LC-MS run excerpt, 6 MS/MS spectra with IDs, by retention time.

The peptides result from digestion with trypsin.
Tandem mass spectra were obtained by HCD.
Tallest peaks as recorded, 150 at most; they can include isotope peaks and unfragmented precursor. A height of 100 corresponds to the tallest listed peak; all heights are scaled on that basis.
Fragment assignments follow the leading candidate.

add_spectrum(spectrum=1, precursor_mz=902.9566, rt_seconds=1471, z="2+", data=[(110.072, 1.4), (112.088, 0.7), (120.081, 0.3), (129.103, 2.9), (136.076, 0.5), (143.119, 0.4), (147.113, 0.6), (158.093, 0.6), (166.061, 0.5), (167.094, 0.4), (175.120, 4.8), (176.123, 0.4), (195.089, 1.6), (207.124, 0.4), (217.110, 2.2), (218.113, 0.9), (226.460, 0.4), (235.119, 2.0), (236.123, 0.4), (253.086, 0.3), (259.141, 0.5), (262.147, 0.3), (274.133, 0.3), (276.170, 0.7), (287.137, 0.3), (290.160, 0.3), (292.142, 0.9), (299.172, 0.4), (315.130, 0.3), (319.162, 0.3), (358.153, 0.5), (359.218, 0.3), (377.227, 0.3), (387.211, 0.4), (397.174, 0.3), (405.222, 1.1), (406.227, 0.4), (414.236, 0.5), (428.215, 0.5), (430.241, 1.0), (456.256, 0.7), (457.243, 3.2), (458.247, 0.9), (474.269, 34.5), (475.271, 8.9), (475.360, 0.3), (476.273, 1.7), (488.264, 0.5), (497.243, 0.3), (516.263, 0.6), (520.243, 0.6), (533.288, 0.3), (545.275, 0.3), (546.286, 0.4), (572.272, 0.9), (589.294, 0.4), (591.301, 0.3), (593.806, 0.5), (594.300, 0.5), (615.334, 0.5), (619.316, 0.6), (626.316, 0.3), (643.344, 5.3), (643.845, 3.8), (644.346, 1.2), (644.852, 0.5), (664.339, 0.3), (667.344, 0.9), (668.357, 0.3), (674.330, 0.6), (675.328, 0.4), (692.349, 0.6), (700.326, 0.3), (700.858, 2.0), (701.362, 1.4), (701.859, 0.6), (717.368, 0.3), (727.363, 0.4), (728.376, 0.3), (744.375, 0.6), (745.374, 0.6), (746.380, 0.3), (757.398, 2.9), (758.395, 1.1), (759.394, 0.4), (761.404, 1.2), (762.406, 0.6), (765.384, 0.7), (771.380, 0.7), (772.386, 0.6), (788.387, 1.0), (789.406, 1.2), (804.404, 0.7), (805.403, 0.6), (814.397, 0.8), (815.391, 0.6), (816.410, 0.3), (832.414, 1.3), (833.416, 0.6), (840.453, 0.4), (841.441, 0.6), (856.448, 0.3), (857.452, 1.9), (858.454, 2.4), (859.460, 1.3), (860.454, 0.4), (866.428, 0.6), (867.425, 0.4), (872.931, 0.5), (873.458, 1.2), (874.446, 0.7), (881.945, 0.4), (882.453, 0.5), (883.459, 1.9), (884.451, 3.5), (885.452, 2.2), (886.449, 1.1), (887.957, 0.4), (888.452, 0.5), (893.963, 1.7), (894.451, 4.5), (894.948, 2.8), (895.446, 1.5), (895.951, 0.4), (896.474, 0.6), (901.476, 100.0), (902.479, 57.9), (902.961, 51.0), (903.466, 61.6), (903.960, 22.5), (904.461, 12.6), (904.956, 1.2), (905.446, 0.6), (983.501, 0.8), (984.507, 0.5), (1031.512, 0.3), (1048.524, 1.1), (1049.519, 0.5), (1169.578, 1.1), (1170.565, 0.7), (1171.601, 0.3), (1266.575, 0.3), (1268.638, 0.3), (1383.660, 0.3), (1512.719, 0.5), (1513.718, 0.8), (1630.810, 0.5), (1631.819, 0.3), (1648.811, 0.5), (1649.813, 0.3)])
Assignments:
  175.120 y1 +R
  757.398 y9
  593.806 y12^2 +WSR
  643.344 y13^2 +V
  700.858 y14^2 +D
  765.384 y15^2 +E
  276.170 b2 +FK
  405.222 b3 +E
  520.243 b4 +D
  619.316 b5 +V
  1048.524 b8 +WSR
  1630.810 b16
  158.093 y1-NH3
  896.474 y10-NH3
  983.501 y11-NH3
  1169.578 y12-NH3
  1268.638 y13-NH3
  1383.660 y14-NH3
  692.349 y14-NH3^2
  1512.719 y15-NH3
  259.141 b2-NH3
  387.211 b3-H2O
  1031.512 b8-NH3
  516.263 b8-NH3^2
  893.963 prec-H2O^2
  894.451 prec-NH3^2
  902.961 prec^2
  112.088 imm R-NH3
  120.081 imm F
  176.123 y1 isotope
  406.227 b3 isotope
  643.845 y13^2 isotope
  644.346 y13^2 2nd isotope
  644.852 y13^2 3rd isotope
  701.362 y14^2 isotope
  701.859 y14^2 2nd isotope
  758.395 y9 isotope
  759.394 y9 2nd isotope
  894.948 prec-NH3^2 isotope
  895.446 prec-NH3^2 2nd isotope
  895.951 prec-NH3^2 3rd isotope
  903.466 prec^2 isotope
  903.960 prec^2 2nd isotope
  904.461 prec^2 3rd isotope
  984.507 y11-NH3 isotope
  1049.519 b8 isotope
  1513.718 y15-NH3 isotope
  1631.819 b16 isotope
Putative peptide: FKEDVWSRPGGGGGISR [good, 90%]
Modified residues: none; Molecular formula: C79H121N25O24; Explained intensity: 42%

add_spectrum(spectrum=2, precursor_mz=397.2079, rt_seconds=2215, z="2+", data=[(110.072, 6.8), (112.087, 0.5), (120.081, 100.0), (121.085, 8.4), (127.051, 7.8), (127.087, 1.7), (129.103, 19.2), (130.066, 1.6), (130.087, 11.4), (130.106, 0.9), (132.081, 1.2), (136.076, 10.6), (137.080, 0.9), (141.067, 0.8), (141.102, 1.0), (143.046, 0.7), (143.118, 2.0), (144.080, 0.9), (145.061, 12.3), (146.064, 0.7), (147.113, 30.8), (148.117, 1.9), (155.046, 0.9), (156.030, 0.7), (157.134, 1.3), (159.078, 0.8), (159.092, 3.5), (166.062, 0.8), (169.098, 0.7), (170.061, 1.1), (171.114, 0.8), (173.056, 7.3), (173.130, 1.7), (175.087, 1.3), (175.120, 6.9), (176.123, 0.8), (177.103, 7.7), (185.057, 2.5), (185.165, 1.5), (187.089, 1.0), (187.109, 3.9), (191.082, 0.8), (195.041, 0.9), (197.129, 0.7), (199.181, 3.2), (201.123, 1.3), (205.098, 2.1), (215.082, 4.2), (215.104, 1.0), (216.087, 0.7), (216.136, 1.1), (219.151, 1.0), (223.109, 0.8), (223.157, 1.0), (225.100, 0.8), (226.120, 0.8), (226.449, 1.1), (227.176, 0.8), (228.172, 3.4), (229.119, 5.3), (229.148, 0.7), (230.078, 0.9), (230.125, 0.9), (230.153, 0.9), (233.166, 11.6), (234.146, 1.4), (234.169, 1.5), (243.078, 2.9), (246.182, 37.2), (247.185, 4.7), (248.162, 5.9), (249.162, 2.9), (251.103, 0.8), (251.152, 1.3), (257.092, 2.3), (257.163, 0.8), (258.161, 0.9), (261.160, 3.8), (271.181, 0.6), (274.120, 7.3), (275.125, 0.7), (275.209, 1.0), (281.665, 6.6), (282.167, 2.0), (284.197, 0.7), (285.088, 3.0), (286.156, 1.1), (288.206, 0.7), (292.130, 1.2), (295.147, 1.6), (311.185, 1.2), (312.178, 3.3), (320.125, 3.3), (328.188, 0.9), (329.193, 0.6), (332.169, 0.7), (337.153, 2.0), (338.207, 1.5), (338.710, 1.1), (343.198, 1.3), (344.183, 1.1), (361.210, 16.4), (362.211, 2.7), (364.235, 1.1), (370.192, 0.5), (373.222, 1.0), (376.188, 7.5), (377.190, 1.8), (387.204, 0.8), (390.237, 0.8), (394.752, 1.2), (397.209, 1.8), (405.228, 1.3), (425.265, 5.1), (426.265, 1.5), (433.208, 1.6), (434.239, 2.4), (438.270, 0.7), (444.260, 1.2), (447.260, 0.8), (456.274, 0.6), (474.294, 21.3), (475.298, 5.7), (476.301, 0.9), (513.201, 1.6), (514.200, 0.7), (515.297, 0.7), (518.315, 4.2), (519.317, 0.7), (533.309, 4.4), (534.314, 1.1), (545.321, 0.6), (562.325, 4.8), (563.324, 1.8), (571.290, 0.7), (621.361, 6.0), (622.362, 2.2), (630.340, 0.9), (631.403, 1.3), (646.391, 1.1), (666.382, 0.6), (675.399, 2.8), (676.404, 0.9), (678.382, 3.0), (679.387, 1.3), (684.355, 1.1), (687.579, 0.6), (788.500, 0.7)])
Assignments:
  147.113 y1 +K
  246.182 y2 +V
  361.210 y3 +D
  474.294 y4 +I
  621.361 y5 +F
  311.185 y5^2
  678.382 y6 +G
  173.056 b2 +DG
  320.125 b3 +F
  433.208 b4 +I
  129.103 y1-H2O
  130.087 y1-NH3
  228.172 y2-H2O
  343.198 y3-H2O
  344.183 y3-NH3
  155.046 b2-H2O
  145.061 a2
  292.130 a3
  397.209 prec^2
  177.103 internal GF-CO
  187.109 internal DV-CO
  201.123 internal ID-CO
  205.098 internal GF
  215.104 internal DV
  229.119 internal ID
  233.166 internal FI-CO
  261.160 internal FI
  328.188 internal IDV
  376.188 internal FID
  120.081 imm F
  121.085 imm F isotope
  130.106 y1-H2O isotope
  146.064 a2 isotope
  148.117 y1 isotope
  230.125 internal ID isotope
  234.169 internal FI-CO isotope
  247.185 y2 isotope
  362.211 y3 isotope
  377.190 internal FID isotope
  475.298 y4 isotope
  476.301 y4 2nd isotope
  622.362 y5 isotope
  679.387 y6 isotope
Putative peptide: DGFIDVK [firm, 98%]
Modified residues: none; Molecular formula: C36H56N8O12; Explained intensity: 66%

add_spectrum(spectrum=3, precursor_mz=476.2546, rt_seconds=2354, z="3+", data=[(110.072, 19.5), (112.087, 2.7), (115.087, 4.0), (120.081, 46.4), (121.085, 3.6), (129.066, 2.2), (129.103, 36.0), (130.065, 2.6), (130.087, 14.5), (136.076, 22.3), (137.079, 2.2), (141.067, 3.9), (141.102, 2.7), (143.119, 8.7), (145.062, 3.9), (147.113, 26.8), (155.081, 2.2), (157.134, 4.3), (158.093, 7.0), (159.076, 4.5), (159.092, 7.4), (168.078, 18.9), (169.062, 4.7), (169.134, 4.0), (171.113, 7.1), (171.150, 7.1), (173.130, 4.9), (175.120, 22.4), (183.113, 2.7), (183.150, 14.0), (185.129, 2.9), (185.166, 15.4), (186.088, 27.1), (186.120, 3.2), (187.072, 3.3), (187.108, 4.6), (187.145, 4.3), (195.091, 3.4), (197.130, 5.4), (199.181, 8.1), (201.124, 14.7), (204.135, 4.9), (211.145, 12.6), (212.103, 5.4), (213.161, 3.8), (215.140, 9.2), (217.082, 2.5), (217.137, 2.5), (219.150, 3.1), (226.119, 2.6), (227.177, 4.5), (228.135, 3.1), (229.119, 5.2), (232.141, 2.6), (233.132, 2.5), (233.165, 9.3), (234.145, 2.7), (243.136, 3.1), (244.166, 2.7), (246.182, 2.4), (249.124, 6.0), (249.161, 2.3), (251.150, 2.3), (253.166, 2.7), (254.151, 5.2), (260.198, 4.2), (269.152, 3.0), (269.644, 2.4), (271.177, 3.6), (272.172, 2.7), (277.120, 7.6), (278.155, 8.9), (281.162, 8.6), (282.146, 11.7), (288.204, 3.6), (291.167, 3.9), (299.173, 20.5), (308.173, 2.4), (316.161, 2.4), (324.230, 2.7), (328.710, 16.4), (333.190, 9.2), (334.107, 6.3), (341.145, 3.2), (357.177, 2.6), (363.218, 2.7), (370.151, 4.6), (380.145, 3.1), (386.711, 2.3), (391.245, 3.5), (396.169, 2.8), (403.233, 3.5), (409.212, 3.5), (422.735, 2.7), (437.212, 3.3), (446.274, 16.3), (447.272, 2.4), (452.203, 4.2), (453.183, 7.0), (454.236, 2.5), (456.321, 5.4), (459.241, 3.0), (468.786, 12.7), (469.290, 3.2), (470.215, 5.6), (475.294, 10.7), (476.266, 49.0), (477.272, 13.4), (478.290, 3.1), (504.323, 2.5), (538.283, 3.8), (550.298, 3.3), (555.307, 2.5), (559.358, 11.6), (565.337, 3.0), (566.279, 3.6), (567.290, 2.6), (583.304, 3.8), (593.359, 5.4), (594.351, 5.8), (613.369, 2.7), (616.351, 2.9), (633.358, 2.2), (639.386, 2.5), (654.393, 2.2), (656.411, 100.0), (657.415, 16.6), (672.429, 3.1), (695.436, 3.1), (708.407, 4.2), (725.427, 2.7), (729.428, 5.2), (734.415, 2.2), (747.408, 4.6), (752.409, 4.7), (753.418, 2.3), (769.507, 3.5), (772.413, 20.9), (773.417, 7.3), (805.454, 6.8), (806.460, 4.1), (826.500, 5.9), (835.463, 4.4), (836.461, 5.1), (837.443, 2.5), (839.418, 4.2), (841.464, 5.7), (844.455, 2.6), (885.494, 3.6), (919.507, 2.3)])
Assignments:
  147.113 y1 +K
  278.155 y2 +M
  391.245 y3 +L
  504.323 y4 +I
  633.358 y5 +E
  747.408 y6 +N
  844.455 y7 +P
  422.735 y7^2
  470.215 b4
  583.304 b5 +I
  129.103 y1-H2O
  130.087 y1-NH3
  616.351 y5-NH3
  396.169 b3-NH3
  452.203 b4-H2O
  453.183 b4-NH3
  566.279 b5-NH3
  555.307 a5
  110.072 imm H
  120.081 imm F
  121.085 imm F isotope
Putative peptide: QFHGIPNEILMK [good, 90%]
Modified residues: none; Molecular formula: C65H103N17O17S; Explained intensity: 19%

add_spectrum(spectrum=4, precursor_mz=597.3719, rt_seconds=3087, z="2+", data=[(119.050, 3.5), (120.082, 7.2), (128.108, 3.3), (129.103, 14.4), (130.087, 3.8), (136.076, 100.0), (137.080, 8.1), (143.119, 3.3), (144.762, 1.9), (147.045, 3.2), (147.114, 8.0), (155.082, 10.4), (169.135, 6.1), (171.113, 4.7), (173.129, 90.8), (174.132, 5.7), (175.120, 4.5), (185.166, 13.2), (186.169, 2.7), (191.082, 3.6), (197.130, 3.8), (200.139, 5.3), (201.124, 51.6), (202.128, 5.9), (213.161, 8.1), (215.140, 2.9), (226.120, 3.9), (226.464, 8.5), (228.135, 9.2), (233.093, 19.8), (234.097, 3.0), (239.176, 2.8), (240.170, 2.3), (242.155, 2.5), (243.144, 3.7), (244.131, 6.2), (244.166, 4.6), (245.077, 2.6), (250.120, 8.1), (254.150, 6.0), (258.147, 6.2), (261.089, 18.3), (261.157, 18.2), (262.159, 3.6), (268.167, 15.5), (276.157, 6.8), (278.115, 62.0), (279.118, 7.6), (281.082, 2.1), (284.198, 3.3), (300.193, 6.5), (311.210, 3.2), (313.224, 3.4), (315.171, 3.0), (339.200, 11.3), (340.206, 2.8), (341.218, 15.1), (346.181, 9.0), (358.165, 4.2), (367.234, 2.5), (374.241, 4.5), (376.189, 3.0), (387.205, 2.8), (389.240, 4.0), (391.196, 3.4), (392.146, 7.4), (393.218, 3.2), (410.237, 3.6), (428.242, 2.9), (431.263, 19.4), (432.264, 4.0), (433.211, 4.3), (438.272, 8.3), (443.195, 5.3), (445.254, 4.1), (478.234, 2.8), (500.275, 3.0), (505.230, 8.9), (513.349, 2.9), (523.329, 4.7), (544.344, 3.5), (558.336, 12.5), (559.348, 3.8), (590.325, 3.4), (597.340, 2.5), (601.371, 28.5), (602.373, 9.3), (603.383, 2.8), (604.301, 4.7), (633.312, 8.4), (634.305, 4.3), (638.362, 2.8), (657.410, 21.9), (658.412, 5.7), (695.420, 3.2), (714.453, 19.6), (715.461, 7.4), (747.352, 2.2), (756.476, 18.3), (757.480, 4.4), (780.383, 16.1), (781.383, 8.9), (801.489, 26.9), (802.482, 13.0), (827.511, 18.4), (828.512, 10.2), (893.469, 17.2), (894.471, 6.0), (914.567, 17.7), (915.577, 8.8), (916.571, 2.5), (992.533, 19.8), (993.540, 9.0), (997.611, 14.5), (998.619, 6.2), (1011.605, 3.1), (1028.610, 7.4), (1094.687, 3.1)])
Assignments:
  175.120 y1 +R
  346.181 y3 +GN
  445.254 y4 +V
  558.336 y5 +I
  657.410 y6 +V
  756.476 y7 +V
  827.511 y8 +A
  997.611 y10 +GL
  1094.687 y11 +P
  197.130 b2 +VP
  254.150 b3 +G
  367.234 b4 +L
  438.272 b5 +A
  169.135 a2
  658.412 y6 isotope
  757.480 y7 isotope
  828.512 y8 isotope
  998.619 y10 isotope
Putative peptide: VPGLAVVIVGNR [good, 90%]
Modified residues: none; Molecular formula: C54H96N16O14; Explained intensity: 14%; Source protein: Uncharacterized protein (LOC123191382, A0A3B5XVP1)
Likely co-fragmented peptide: YNLSLGLGLNK/2 at m/z 596.34, with y1 147.114, y2 261.157, b2 278.115, y3 374.241, b3 391.196, y4 431.263, b4 478.234, y5 544.344, y6 601.371, y7 714.453, y8 801.489, y9 914.567, y10 1028.610

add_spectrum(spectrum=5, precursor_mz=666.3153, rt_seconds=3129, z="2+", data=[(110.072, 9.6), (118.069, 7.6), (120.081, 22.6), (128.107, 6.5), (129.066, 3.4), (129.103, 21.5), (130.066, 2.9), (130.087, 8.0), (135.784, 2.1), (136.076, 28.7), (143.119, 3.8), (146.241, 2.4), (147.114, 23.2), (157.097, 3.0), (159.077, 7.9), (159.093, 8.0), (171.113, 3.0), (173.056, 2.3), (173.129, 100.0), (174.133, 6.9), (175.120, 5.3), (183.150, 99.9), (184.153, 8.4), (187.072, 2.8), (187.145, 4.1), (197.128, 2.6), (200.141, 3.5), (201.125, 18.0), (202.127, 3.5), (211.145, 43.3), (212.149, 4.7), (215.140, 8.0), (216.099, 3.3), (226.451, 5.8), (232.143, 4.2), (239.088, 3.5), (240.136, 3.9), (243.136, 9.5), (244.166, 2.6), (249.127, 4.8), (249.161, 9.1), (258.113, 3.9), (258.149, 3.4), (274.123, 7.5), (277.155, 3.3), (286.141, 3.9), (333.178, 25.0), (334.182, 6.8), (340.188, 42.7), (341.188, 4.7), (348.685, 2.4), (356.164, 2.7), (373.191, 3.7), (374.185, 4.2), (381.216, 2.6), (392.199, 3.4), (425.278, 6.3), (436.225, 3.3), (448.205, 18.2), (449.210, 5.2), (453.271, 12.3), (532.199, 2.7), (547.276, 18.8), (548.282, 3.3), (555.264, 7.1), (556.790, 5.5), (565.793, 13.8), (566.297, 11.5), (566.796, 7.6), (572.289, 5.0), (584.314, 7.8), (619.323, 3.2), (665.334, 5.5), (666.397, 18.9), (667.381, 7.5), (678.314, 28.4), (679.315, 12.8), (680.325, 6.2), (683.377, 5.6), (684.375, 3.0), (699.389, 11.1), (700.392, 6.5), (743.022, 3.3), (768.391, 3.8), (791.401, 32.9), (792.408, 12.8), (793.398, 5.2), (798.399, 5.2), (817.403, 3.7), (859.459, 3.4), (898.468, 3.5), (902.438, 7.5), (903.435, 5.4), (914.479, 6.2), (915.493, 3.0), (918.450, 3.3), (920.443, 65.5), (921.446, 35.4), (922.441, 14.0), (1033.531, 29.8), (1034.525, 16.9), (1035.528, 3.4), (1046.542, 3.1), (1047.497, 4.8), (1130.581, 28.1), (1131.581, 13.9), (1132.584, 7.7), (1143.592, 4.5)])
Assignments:
  147.114 y1 +K
  392.199 y3 +NM
  555.264 y4 +Y
  817.403 y6 +YV
  918.450 y7 +T
  1047.497 y8 +E
  678.314 b6
  129.103 y1-H2O
  130.087 y1-NH3
  572.289 y9-NH3^2
  136.076 imm Y
  679.315 b6 isotope
  680.325 b6 2nd isotope
Putative peptide: NGLETYVYNMK [good, 90%]
Modified residues: none; Molecular formula: C59H90N14O19S; Explained intensity: 13%

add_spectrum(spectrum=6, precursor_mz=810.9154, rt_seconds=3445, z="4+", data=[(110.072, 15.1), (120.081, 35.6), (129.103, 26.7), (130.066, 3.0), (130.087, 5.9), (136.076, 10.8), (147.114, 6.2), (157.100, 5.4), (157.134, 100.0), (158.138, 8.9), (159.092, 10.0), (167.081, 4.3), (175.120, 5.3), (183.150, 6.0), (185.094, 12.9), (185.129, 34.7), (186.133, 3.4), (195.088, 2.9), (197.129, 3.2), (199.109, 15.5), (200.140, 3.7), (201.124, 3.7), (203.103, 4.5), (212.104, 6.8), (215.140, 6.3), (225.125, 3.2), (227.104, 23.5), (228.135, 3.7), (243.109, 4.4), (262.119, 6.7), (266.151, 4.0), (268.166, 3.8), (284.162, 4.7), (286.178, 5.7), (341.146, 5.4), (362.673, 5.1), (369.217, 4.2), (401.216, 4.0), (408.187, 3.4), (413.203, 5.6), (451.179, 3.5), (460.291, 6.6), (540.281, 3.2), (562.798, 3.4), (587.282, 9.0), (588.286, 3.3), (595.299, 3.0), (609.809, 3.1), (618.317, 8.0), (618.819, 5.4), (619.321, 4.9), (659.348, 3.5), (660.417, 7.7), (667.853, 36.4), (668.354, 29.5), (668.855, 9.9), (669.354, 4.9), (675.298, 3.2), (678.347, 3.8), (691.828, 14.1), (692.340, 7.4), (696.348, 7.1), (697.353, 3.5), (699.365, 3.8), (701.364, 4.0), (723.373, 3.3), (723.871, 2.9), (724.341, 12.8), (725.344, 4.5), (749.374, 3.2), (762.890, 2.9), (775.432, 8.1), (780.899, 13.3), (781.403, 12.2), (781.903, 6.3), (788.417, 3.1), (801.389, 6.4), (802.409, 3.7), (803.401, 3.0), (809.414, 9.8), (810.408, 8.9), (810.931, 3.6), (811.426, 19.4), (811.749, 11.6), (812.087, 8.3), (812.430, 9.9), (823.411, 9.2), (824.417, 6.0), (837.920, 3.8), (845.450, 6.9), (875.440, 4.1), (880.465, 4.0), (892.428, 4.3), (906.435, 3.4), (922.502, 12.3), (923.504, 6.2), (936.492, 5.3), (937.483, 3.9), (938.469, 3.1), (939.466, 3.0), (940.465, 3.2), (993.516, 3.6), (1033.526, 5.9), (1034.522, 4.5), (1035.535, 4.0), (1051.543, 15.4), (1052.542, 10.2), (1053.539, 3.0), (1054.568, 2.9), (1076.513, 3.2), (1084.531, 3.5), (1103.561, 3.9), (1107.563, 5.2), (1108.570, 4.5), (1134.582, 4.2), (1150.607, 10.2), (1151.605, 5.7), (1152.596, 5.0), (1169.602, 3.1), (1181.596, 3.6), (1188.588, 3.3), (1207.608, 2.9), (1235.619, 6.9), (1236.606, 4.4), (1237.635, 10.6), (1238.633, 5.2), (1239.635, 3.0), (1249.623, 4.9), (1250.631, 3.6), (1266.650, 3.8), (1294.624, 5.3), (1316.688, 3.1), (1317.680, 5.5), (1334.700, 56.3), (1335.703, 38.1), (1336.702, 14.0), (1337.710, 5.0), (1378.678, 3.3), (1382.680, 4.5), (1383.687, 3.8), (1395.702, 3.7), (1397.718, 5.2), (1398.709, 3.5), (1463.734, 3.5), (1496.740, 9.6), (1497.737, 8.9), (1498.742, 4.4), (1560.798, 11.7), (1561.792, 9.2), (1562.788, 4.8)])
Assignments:
  147.114 y1 +K
  460.291 y4 +ANK
  660.417 y6 +TV
  775.432 y7 +D
  922.502 y8 +F
  1051.543 y9 +E
  1150.607 y10 +V
  1237.635 y11 +S
  1334.700 y12 +P
  667.853 y12^2
  1463.734 y13 +E
  1560.798 y14 +P
  780.899 y14^2
  837.920 y15^2 +N
  1249.623 y22^2
  185.129 b2 +AI
  286.178 b3 +T
  880.465 b8
  129.103 y1-H2O
  130.087 y1-NH3
  1033.526 y9-H2O
  1316.688 y12-H2O
  1317.680 y12-NH3
  659.348 y12-NH3^2
  723.373 y13-H2O^2
  268.166 b3-H2O
  369.217 b4-H2O
  701.364 b13-H2O^2
  993.516 b18-H2O^2
  1382.680 b25-NH3^2
  157.134 a2
  167.081 internal PS-H2O
  185.094 internal PS
  197.129 internal IT-H2O
  199.109 internal PE-CO
  200.140 internal IN-CO
  201.124 internal SI
  203.103 internal TT
  212.104 internal NP
  215.140 internal IT
  227.104 internal PE
  228.135 internal IN
  243.109 internal NQ
  262.119 internal FN
  266.151 internal PSV-H2O
  284.162 internal PSV
  341.146 internal NPE
  413.203 internal EPSV
  540.281 internal PSINQ
  675.298 internal PSVEFD
  110.072 imm H
  120.081 imm F
  159.092 imm W
  158.138 a2 isotope
  186.133 b2 isotope
  668.354 y12^2 isotope
  668.855 y12^2 2nd isotope
  669.354 y12^2 3rd isotope
  723.871 y13-H2O^2 isotope
  781.403 y14^2 isotope
  781.903 y14^2 2nd isotope
  923.504 y8 isotope
  1034.522 y9-H2O isotope
  1052.542 y9 isotope
  1053.539 y9 2nd isotope
  1151.605 y10 isotope
  1238.633 y11 isotope
  1239.635 y11 2nd isotope
  1335.703 y12 isotope
  1336.702 y12 2nd isotope
  1337.710 y12 3rd isotope
  1561.792 y14 isotope
  1562.788 y14 2nd isotope
Putative peptide: AITTGWLHPSINQFNPEPSVEFDTVANKK [firm, 99%]
Modified residues: none; Molecular formula: C147H222N38O45; Explained intensity: 66%
Likely co-fragmented peptide: KVVDLQEELDIDVLVHGEPER/3 at m/z 811.43, with y1 175.120, y3 401.216, y5 587.282, y6 724.341, y7 823.411, y8 936.492, b10 1169.602, b12 1397.718